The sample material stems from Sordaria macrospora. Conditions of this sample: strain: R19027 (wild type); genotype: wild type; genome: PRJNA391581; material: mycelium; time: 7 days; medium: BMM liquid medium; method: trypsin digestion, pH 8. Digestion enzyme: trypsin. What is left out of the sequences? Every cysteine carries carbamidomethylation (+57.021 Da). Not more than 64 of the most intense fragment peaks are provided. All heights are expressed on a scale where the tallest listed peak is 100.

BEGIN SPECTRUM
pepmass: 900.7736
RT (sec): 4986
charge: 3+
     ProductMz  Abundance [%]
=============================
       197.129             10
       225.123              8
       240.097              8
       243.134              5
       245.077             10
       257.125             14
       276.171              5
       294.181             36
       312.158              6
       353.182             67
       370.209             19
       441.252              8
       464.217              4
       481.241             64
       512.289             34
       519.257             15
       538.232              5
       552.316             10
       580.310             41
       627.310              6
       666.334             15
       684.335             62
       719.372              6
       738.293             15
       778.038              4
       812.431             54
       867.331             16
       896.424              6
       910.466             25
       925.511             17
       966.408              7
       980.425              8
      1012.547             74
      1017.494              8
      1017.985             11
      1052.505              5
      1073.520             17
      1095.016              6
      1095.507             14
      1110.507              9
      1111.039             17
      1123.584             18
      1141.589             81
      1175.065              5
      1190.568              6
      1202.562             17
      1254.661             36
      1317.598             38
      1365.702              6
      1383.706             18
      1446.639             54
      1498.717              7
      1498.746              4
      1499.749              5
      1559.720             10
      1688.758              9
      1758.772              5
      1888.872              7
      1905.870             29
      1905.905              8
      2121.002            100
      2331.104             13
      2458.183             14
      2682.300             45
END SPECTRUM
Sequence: [Gln->pyro-Glu]-QLQQVSKDYEDEIESLKGDAFFK, 99%
Formula: C121H182N28O42
Calculated monoisotopic mass: 2699.2966 Da
Error: +0.9 ppm
Cleavages seen: 20 of 22
Measured neutral mass: 2699.299 Da
Labelled peaks: 294.181 is y2; 441.252 is y3; 512.289 is y4; 627.310 is y5; 684.335 is y6; 812.431 is y7; 925.511 is y8; 1012.547 is y9; 1141.589 is y10; 1254.661 is y11; 1383.706 is y12; 1498.746 is y13; 1905.870 is y16; 1017.494 is y17(2+); 2121.002 is y18; 225.123 is b2; 353.182 is b3; 481.241 is b4; 580.310 is b5; 910.466 is b8; 1073.520 is b9; 1202.562 is b10; 1317.598 is b11; 1446.639 is b12; 1559.720 is b13; 1688.758 is b14; 1888.872 is b16; 1095.016 is b19(2+); 276.171 is y2-18; 666.334 is y6-18; 1123.584 is y10-18; 1365.702 is y12-18; 1052.505 is y18-17(2+); 2331.104 is y20-17; 2458.183 is y21-18; 464.217 is b4-17; 1758.772 is b15-17; 197.129 is a2; 552.316 is a5; 243.134 is EI internal; 245.077 is ED internal; 257.125 is QQ internal; 370.209 is LQQ internal; 1499.749 is y13+i